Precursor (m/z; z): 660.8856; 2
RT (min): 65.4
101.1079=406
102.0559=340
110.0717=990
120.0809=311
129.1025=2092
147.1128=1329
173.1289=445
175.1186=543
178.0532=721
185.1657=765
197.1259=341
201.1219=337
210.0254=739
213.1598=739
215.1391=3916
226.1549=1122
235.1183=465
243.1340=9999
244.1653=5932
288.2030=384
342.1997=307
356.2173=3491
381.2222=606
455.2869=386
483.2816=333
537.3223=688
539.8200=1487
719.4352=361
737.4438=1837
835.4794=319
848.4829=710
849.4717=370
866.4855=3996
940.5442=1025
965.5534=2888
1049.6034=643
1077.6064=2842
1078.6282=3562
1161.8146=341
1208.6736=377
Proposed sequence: LELVESIRHPK
ID confidence: very high
Other candidates: none
Mods: none
Theoretical neutral mass: 1319.7561 Da
Mass error: +0.4 ppm
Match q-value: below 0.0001
Organism: Leishmania tarentolae
Peak assignments: 101.1079 = imm(K), 102.0559 = imm(E), 110.0717 = imm(H), 129.1025 = y1-18, 147.1128 = y1, 173.1289 = internal-SI-28, 185.1657 = internal-LV-28, 201.1219 = internal-SI, 213.1598 = internal-LV, 215.1391 = a2, 226.1549 = y2-18, 235.1183 = internal-HP, 243.1340 = b2, 244.1653 = y2, 342.1997 = internal-ELV, 356.2173 = b3, 381.2222 = y3, 455.2869 = b4, 483.2816 = y8^2, 537.3223 = y4, 539.8200 = y9^2, 719.4352 = y6-18, 737.4438 = y6, 848.4829 = y7-18, 866.4855 = y7, 940.5442 = b8, 965.5534 = y8, 1049.6034 = a9, 1077.6064 = b9, 1078.6282 = y9

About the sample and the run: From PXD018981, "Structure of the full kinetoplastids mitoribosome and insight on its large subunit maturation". The study's record names Leishmania tarentolae and Trypanosoma cruzi cruzi. The sample was digested using trypsin. The experiment used Q Exactive as its mass spectrometer.